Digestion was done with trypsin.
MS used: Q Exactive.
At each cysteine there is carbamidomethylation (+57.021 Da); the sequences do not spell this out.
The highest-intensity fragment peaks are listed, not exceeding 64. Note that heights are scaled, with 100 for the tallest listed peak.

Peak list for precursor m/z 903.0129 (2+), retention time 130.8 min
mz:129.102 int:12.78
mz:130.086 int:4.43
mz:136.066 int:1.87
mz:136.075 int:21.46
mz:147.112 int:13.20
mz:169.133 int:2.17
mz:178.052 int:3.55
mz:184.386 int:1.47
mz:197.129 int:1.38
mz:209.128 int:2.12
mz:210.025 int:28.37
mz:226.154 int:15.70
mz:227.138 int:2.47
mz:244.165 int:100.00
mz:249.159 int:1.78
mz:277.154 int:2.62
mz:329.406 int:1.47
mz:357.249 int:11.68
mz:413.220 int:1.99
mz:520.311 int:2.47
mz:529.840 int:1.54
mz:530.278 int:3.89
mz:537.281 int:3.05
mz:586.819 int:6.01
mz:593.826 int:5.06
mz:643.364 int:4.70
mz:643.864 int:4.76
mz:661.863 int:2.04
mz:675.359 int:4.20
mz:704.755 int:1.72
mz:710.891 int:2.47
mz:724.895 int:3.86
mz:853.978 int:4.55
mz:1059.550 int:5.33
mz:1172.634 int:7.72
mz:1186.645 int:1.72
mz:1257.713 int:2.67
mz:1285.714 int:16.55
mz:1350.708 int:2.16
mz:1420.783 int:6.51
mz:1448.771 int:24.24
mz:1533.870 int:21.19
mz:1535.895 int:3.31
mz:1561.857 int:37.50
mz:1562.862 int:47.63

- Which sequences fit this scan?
  VPFSLTREELLYLPK
Chance of being right: 99%

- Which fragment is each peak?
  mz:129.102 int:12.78 y1-H2O
mz:130.086 int:4.43 y1-NH3
mz:136.066 int:1.87 n/a
mz:136.075 int:21.46 imm Y
mz:147.112 int:13.20 y1
mz:169.133 int:2.17 a2
mz:178.052 int:3.55 n/a
mz:184.386 int:1.47 n/a
mz:197.129 int:1.38 b2
mz:209.128 int:2.12 n/a
mz:210.025 int:28.37 n/a
mz:226.154 int:15.70 y2-H2O
mz:227.138 int:2.47 y2-NH3
mz:244.165 int:100.00 y2
mz:249.159 int:1.78 LY-CO internal
mz:277.154 int:2.62 LY internal
mz:329.406 int:1.47 n/a
mz:357.249 int:11.68 y3
mz:413.220 int:1.99 b4-H2O
mz:520.311 int:2.47 y4
mz:529.840 int:1.54 n/a
mz:530.278 int:3.89 b9 2+
mz:537.281 int:3.05 n/a
mz:586.819 int:6.01 b10 2+
mz:593.826 int:5.06 n/a
mz:643.364 int:4.70 b11 2+
mz:643.864 int:4.76 b11 2+ isotope
mz:661.863 int:2.04 n/a
mz:675.359 int:4.20 n/a
mz:704.755 int:1.72 n/a
mz:710.891 int:2.47 n/a
mz:724.895 int:3.86 b12 2+
mz:853.978 int:4.55 n/a
mz:1059.550 int:5.33 b9
mz:1172.634 int:7.72 b10
mz:1186.645 int:1.72 n/a
mz:1257.713 int:2.67 a11
mz:1285.714 int:16.55 b11
mz:1350.708 int:2.16 n/a
mz:1420.783 int:6.51 a12
mz:1448.771 int:24.24 b12
mz:1533.870 int:21.19 a13
mz:1535.895 int:3.31 n/a
mz:1561.857 int:37.50 b13
mz:1562.862 int:47.63 b13 isotope

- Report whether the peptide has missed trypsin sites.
  After R7; 1 in total.

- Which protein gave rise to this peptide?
  Mitochondrial RNA binding protein 1 (C4B63_28g112, A0A2V2VBZ1, Trypanosoma cruzi), residues 255 to 269; the same sequence is also encoded elsewhere (other genes: 3).

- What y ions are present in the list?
  y1, y2, y3 and y4.